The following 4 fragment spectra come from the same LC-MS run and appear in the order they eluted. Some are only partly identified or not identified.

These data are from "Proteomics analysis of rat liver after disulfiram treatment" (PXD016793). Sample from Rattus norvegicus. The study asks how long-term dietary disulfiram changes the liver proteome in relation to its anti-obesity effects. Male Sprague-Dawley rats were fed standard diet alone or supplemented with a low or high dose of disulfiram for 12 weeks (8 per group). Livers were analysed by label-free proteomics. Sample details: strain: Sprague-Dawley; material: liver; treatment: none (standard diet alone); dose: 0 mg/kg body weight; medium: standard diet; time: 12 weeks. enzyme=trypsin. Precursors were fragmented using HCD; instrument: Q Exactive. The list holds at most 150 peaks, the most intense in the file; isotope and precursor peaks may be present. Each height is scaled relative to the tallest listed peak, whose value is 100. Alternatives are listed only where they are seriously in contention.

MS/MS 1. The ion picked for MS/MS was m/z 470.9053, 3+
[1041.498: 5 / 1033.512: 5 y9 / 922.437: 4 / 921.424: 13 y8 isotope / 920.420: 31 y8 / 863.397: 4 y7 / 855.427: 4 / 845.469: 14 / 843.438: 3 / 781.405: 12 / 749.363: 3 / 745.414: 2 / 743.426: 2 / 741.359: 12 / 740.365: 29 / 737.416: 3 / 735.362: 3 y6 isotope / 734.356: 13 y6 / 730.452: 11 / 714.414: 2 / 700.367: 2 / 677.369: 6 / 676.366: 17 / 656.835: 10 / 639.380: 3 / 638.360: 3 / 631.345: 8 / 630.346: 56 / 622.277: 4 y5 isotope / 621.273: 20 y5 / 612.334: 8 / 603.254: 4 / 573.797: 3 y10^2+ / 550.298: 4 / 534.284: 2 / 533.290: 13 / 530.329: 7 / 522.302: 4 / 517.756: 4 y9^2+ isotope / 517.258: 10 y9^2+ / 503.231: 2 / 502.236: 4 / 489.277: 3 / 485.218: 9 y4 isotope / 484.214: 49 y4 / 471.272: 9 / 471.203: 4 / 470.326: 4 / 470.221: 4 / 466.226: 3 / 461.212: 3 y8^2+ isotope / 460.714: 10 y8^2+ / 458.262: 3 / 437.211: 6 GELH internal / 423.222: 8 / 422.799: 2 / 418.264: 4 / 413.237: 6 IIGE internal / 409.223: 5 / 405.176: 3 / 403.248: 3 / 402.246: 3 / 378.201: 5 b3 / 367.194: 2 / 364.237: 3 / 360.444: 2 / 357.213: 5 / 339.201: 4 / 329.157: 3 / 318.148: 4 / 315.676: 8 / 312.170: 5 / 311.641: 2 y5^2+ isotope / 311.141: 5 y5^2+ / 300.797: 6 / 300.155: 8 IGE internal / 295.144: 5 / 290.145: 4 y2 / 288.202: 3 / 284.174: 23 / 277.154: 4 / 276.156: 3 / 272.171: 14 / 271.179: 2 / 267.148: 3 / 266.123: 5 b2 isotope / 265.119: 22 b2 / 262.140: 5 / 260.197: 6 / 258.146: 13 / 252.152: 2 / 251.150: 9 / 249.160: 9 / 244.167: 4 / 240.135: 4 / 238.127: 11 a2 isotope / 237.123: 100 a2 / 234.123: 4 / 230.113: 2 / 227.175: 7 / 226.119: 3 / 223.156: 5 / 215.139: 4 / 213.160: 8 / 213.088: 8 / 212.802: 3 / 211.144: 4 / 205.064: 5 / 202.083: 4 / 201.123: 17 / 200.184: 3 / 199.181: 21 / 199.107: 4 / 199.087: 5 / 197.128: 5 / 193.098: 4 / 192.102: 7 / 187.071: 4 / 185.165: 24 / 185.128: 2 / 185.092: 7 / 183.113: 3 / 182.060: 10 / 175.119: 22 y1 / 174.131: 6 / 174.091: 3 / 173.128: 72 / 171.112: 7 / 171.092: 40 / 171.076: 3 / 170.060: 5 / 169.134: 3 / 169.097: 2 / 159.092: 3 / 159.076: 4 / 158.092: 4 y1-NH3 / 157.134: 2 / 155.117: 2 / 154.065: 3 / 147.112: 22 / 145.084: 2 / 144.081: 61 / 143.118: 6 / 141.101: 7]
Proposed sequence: TYIIGELHPD(-18.01)DR, 0.80

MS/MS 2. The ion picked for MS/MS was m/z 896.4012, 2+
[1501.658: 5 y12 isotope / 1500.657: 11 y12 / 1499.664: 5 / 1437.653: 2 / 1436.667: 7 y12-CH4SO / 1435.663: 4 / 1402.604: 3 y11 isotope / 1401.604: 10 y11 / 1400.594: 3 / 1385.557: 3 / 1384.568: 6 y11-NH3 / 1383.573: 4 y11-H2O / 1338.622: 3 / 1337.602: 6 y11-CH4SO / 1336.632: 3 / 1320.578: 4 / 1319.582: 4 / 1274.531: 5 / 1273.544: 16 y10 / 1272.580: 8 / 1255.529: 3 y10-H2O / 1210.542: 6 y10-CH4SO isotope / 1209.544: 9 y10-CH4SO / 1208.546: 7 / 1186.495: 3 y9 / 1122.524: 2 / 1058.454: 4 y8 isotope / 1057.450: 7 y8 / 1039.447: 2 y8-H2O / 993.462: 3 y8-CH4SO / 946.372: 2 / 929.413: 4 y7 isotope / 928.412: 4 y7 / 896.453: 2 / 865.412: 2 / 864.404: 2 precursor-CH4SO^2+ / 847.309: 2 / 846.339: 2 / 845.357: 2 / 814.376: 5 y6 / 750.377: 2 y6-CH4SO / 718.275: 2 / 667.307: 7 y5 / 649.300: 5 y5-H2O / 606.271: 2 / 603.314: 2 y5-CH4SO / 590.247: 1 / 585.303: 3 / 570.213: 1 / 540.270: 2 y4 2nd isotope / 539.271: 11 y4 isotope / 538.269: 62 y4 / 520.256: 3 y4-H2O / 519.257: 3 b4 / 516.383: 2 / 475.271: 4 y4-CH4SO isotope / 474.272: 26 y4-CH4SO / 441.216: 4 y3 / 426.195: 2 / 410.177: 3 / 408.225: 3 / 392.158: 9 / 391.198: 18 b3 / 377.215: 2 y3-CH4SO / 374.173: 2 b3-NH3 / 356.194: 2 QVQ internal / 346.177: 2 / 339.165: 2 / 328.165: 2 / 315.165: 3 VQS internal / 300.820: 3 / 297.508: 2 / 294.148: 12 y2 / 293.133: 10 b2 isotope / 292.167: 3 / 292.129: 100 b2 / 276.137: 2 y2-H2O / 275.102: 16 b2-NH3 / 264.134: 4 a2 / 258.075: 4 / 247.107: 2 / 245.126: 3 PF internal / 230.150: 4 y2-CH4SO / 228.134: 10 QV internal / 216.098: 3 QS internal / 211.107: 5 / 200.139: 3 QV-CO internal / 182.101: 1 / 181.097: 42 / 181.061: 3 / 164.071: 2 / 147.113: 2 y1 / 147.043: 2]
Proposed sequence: YQVQSQ(+0.98)ENFEPFM(+15.99)K, 0.95
Modified residues: deamidation on Q6 and oxidation on M13
Calculated monoisotopic mass: 1790.7822 Da
Bond coverage: 12 of 13
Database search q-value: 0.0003

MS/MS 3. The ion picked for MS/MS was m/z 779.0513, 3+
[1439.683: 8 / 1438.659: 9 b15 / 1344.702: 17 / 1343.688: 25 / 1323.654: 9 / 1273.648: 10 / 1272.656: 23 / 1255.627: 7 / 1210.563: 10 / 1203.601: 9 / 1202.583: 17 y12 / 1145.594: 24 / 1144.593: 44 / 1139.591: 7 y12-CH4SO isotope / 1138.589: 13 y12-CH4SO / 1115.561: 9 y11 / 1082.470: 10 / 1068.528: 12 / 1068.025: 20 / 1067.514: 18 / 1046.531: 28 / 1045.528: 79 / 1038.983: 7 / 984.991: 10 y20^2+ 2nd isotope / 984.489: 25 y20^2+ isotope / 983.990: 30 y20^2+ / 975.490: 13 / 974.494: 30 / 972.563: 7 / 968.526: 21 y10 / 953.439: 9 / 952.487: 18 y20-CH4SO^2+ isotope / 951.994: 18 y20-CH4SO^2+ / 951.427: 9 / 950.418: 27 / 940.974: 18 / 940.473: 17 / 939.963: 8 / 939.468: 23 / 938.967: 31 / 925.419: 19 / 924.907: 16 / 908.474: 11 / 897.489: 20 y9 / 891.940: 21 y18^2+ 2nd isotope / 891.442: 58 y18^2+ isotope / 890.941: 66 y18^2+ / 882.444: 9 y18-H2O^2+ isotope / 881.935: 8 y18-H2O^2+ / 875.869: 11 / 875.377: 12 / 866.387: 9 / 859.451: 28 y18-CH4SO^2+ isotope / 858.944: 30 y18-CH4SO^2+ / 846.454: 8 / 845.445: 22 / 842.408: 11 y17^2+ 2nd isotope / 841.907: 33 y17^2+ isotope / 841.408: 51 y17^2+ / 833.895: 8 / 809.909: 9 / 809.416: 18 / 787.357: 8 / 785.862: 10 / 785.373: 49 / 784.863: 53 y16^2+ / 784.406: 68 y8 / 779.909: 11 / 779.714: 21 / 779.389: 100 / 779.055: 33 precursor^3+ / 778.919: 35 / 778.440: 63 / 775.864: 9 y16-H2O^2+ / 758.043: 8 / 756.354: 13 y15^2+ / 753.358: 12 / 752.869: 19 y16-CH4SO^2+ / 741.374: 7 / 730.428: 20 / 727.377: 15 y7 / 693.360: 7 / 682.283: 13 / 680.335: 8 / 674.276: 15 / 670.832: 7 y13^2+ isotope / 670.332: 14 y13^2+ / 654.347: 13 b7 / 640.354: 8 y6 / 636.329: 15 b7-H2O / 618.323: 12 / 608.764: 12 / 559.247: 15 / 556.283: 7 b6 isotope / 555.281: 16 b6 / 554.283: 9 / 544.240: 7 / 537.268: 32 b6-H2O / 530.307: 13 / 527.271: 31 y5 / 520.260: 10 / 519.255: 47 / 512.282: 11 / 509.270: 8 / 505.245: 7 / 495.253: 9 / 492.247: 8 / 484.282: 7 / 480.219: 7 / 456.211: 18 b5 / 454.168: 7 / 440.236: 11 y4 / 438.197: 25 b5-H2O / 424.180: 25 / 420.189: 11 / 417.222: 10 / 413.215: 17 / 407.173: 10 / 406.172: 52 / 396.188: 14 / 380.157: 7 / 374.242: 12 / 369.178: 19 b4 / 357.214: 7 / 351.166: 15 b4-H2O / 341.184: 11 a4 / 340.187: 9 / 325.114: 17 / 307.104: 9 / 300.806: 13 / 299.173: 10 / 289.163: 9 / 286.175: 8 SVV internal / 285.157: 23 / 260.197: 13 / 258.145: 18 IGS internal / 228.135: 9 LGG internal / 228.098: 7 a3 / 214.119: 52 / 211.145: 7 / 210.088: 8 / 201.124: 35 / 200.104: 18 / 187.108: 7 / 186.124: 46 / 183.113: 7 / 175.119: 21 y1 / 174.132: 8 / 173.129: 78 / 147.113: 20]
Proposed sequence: N(-17.03)GTISVVLGGDHSM(+15.99)AIGSISGHAR, 0.70

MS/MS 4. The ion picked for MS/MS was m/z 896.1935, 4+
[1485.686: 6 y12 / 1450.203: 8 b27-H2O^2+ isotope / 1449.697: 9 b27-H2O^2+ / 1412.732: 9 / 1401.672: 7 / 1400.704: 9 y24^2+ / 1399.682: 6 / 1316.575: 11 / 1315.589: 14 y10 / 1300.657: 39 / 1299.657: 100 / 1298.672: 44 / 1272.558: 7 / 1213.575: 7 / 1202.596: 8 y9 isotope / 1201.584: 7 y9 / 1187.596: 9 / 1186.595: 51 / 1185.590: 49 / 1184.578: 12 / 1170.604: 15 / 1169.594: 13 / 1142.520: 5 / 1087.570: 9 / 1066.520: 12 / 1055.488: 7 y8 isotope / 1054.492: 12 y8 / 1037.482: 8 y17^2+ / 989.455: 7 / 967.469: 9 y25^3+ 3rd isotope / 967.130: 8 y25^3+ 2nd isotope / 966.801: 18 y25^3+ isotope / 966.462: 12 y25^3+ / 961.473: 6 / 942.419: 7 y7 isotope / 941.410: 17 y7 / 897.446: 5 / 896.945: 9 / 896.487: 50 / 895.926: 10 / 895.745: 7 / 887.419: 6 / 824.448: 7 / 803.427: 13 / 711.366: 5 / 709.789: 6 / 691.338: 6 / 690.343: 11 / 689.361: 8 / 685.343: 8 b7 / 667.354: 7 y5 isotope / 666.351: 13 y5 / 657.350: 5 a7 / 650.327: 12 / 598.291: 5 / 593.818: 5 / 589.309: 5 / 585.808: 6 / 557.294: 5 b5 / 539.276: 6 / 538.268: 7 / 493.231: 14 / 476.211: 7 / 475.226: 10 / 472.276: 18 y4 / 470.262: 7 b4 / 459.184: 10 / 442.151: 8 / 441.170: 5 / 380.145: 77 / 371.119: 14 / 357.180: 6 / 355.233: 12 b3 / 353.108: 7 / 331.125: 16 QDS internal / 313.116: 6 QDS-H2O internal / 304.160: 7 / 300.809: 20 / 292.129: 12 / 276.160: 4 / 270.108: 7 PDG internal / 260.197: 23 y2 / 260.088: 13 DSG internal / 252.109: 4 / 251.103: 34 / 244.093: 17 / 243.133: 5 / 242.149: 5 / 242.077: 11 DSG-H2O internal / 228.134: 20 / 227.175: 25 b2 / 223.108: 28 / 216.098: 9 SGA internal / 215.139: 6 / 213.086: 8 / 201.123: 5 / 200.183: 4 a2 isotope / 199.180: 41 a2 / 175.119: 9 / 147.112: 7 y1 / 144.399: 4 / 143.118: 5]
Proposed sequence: LLQDSGAPDGTLNIIHGQHEAVNFIC(+57.02)DH(+57.02)PDIK, 0.90
Modified residues: carbamidomethylation on C26 and carbamidomethylation on H28
Calculated monoisotopic mass: 3580.7369 Da
Bond coverage: 16 of 31
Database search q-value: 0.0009